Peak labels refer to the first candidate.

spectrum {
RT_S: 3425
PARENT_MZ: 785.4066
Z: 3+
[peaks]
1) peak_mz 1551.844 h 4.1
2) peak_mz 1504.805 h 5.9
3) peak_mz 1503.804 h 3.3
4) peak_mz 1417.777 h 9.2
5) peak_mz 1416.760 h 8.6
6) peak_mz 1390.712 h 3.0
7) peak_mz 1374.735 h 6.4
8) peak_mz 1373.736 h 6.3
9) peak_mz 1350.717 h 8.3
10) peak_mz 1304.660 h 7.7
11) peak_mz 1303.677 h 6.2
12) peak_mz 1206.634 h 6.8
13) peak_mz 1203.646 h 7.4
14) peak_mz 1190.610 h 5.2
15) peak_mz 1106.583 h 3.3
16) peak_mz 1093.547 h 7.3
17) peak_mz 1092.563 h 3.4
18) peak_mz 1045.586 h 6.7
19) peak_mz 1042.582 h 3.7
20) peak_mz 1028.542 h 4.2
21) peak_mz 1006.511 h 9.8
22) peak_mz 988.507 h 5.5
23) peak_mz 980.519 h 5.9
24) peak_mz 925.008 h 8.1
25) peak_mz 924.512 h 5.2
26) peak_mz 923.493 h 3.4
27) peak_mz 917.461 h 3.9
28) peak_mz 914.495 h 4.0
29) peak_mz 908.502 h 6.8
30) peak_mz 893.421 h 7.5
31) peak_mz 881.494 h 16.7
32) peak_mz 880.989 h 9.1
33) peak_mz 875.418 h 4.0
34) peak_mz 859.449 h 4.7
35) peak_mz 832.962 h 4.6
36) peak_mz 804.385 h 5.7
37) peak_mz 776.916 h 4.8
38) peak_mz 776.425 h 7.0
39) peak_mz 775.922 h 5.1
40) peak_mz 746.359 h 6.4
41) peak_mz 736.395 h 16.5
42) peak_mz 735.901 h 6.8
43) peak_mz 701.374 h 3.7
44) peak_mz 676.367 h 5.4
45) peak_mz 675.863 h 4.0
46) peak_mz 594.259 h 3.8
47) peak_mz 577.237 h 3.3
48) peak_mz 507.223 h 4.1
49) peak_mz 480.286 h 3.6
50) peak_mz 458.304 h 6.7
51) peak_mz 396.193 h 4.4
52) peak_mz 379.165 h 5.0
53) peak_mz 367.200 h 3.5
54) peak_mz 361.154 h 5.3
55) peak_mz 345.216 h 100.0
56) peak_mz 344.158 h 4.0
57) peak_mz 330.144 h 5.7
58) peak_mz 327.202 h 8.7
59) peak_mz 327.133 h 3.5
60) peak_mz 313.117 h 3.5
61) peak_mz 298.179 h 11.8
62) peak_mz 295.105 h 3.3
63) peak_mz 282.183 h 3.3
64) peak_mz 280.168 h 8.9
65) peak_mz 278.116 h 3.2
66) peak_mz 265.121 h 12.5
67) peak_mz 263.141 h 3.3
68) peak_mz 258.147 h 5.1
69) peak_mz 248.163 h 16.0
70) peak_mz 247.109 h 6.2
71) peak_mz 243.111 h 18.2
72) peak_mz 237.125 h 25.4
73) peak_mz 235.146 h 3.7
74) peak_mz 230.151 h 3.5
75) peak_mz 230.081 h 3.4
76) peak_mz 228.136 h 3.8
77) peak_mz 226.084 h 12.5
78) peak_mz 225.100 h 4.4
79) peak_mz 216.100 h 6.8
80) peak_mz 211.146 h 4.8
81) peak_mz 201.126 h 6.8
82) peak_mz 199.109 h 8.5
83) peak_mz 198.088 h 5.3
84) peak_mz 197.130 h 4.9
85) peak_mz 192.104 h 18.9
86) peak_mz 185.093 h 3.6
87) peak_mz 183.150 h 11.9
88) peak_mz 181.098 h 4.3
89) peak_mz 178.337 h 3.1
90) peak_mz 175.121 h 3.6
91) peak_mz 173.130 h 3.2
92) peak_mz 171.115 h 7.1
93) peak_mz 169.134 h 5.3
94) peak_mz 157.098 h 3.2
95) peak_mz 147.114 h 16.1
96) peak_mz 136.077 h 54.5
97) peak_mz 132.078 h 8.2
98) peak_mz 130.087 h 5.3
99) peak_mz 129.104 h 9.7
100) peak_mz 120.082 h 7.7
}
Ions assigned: 345.216 y3, 136.077 Imm-Y, 237.125 a2, 243.111 int. NQ, 881.494 y16++ 13C, 147.114 y1, 248.163 y2, 265.121 b2, 183.150 int. PI-CO, 298.179 int. SPI, 129.104 y1-H2O, 880.989 y16++, 280.168 int. SPI-H2O, 327.202 y3-H2O, 199.109 int. PT, 1350.717 y12, 925.008 y17++ 13C, 120.082 Imm-F, 1203.646 y11, 171.115 int. PT-CO, 776.425 y14++ 13C, 216.100 int. TN, 201.126 int. IS, 458.304 y4, 1045.586 y9, 247.109 b2-H2O, 330.144 int. NQS, 676.367 y12++ 13C, 361.154 b3-H2O, 198.088 int. TN-H2O, 130.087 y1-NH3, 924.512 y17++, 775.922 y14++, 379.165 b3, 211.146 int. PI, 225.100 int. HS, 181.098 int. PT-H2O, 1028.542 y9-NH3, 507.223 b4, 344.158 int. TNQ, 675.863 y12++, 594.259 b5, 185.093 int. SP, 230.151 y2-H2O, 157.098 int. SP-CO, 173.130 int. IS-CO
Leading candidate: YTNQSPISIFGTHSSYLIPTK
Match probability: 0.90
PTMs: none; Calculated monoisotopic mass: 2353.1954 Da; Intensity explained: 62%; Bonds covered: 12 of 20; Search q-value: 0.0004; Precursor neutral mass: 2353.198 Da; Stretches of unproven order: Y1-T2, P6-I7, S8-I9, G11-T12, H13-L17

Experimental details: Protein digestion was performed with trypsin. Fragmentation: HCD; instrument: Orbitrap Fusion Lumos.